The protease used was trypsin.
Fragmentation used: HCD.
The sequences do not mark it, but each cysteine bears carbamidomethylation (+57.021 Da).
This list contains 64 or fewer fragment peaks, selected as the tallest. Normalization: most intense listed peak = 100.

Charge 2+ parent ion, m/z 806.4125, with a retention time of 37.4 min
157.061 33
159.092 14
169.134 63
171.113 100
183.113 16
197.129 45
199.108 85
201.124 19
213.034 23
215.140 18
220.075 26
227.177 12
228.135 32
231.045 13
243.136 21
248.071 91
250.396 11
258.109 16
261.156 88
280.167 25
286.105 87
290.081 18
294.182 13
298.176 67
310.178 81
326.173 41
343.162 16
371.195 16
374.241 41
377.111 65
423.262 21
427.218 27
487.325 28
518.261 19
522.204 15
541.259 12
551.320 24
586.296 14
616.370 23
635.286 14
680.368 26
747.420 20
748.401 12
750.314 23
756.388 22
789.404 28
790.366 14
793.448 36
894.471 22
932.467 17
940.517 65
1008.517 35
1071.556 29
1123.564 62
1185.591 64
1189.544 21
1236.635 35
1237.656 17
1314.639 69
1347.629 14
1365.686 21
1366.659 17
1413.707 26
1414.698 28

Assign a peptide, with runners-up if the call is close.
1. TPVENMFLEQIYK | near certain

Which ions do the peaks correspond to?
* 171.113 = a2+
* 199.108 = b2+
* 280.167 = b3-H2O+
* 298.176 = b3+
* 310.178 = y2+
* 326.173 = internal PVE
* 343.162 = internal VEN
* 371.195 = internal LEQ
* 423.262 = y3+
* 427.218 = b4+
* 518.261 = internal FLEQ
* 522.204 = internal ENMF
* 541.259 = b5+
* 551.320 = y4+
* 680.368 = y5+
* 793.448 = y6+
* 932.467 = b8+
* 940.517 = y7+
* 1071.556 = y8+
* 1185.591 = y9+
* 1189.544 = b10+
* 1314.639 = y10+
* 1413.707 = y11+
* 1414.698 = y11+ isotope
Likely also present: SCEIDNFMEIINK/2 at m/z 806.88, with b2+ 248.071, y2+ 261.156, y3+ 374.241, b3+ 377.111, y4+ 487.325, y5+ 616.370, y7+ 894.471, y8+ 1008.517, y10+ 1236.635